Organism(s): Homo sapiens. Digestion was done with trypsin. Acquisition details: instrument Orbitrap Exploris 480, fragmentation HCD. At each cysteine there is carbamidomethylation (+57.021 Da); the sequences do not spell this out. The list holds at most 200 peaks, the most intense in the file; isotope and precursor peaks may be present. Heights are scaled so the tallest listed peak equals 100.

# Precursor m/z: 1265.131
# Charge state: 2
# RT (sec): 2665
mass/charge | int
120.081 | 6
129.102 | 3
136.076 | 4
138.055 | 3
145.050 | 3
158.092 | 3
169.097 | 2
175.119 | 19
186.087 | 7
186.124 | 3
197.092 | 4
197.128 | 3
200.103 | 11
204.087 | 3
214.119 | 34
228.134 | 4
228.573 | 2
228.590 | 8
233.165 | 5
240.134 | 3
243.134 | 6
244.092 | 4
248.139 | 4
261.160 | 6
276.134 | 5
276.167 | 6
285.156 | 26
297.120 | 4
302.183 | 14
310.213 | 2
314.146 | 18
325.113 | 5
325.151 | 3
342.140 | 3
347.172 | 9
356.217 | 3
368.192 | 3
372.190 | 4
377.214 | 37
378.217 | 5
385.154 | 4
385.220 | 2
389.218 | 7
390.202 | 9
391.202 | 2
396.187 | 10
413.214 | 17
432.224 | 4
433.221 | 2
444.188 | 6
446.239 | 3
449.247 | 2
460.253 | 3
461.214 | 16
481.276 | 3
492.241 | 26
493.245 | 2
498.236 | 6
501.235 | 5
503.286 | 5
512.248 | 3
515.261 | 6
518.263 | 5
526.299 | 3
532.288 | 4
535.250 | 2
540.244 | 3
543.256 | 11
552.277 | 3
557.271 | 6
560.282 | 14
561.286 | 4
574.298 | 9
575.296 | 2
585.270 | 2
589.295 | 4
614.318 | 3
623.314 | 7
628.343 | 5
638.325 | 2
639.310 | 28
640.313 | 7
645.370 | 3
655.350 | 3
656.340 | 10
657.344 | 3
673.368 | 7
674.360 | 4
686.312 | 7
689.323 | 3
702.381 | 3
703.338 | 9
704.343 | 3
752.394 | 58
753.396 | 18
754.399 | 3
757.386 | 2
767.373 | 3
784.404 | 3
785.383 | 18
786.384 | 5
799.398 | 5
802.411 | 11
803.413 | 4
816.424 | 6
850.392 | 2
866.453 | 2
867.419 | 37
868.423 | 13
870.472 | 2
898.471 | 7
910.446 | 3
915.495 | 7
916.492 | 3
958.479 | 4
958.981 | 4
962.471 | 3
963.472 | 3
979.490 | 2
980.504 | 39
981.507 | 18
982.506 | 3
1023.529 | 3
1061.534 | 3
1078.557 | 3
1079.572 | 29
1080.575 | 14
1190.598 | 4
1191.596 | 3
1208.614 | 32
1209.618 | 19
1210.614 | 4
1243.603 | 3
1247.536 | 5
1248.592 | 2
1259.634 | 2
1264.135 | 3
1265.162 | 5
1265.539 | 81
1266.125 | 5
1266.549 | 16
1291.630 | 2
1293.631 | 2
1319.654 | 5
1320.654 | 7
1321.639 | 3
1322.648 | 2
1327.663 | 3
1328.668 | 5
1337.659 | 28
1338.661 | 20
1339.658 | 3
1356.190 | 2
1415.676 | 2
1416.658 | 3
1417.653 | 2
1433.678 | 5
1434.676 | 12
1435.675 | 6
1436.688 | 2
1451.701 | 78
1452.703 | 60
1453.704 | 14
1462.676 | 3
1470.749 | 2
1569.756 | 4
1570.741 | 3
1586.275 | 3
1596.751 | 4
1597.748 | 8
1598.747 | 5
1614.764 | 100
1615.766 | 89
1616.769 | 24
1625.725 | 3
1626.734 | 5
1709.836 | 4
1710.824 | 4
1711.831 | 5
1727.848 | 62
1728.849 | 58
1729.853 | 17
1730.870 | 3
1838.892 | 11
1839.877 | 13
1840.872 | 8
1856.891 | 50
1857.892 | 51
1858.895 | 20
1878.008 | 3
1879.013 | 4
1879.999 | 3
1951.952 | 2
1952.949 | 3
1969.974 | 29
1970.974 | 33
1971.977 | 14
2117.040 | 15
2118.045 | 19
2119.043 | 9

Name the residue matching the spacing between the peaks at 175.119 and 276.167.
For a gap of 101.048, the match is threonine (T), with residue mass 101.048.

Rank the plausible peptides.
VNAQFLELYNEEVLDLFDTTR
Confidence in the match: high

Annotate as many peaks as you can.
mz,ion
120.081,imm(F)
136.076,imm(Y)
158.092,y(1)-NH3
175.119,y(1)
186.087,int(NA)
186.124,a(2)
197.092,b(2)-NH3
200.103,int(AQ)
214.119,b(2)
233.165,int(FL-CO)
243.134,int(LE)
244.092,int(NE)
248.139,int(QF-CO)
261.160,int(FL)
276.134,int(QF)
276.167,y(2)
285.156,b(3)
314.146,int(NAQ)
347.172,int(AQF)
356.217,int(LEL)
372.190,int(FLE-H2O)
377.214,y(3)
378.217,y(3) isotope
385.220,a(4)
389.218,int(QFL)
390.202,int(FLE)
391.202,int(FLE) isotope
396.187,b(4)-NH3
413.214,b(4)
460.253,int(AQFL)
461.214,int(NAQF)
492.241,y(4)
493.245,y(4) isotope
503.286,int(FLEL)
518.263,int(QFLE)
532.288,a(5)
543.256,b(5)-NH3
560.282,b(5)
561.286,b(5) isotope
639.310,y(5)
640.313,y(5) isotope
645.370,a(6)
655.350,b(6)-H2O
656.340,b(6)-NH3
657.344,b(6)-NH3 isotope
673.368,b(6)
752.394,y(6)
753.396,y(6) isotope
754.399,y(6) 2nd isotope
784.404,b(7)-H2O
785.383,b(7)-NH3
786.384,b(7)-NH3 isotope
802.411,b(7)
803.413,b(7) isotope
850.392,y(7)-NH3
867.419,y(7)
868.423,y(7) isotope
898.471,b(8)-NH3
915.495,b(8)
916.492,b(8) isotope
980.504,y(8)
981.507,y(8) isotope
982.506,y(8) 2nd isotope
1061.534,b(9)-NH3
1078.557,b(9)
1079.572,y(9)
1080.575,y(9) isotope
1190.598,y(10)-H2O
1191.596,y(10)-H2O isotope
1208.614,y(10)
1209.618,y(10) isotope
1210.614,y(10) 2nd isotope
1319.654,y(11)-H2O
1320.654,y(11)-H2O isotope
1321.639,b(11)
1322.648,b(11) isotope
1337.659,y(11)
1338.661,y(11) isotope
1339.658,y(11) 2nd isotope
1434.676,y(12)-NH3
1435.675,y(12)-NH3 isotope
1436.688,y(12)-NH3 2nd isotope
1451.701,y(12)
1452.703,y(12) isotope
1453.704,y(12) 2nd isotope
1596.751,y(13)-H2O
1597.748,y(13)-NH3
1598.747,y(13)-NH3 isotope
1614.764,y(13)
1615.766,y(13) isotope
1616.769,y(13) 2nd isotope
1709.836,y(14)-H2O
1727.848,y(14)
1728.849,y(14) isotope
1729.853,y(14) 2nd isotope
1730.870,y(14) 3rd isotope
1838.892,y(15)-H2O
1856.891,y(15)
1857.892,y(15) isotope
1858.895,y(15) 2nd isotope
1951.952,y(16)-H2O
1952.949,y(16)-H2O isotope
1969.974,y(16)
1970.974,y(16) isotope
1971.977,y(16) 2nd isotope
2117.040,y(17)
2118.045,y(17) isotope
2119.043,y(17) 2nd isotope

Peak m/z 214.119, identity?
The m/z 214.119 peak is b(2), meaning the first 2 residues (VN), charge 1+.

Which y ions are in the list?
y1, y2, y3, y4, y5, y6, y7, y8, y9, y10, y11, y12, y13, y14, y15, y16 and y17.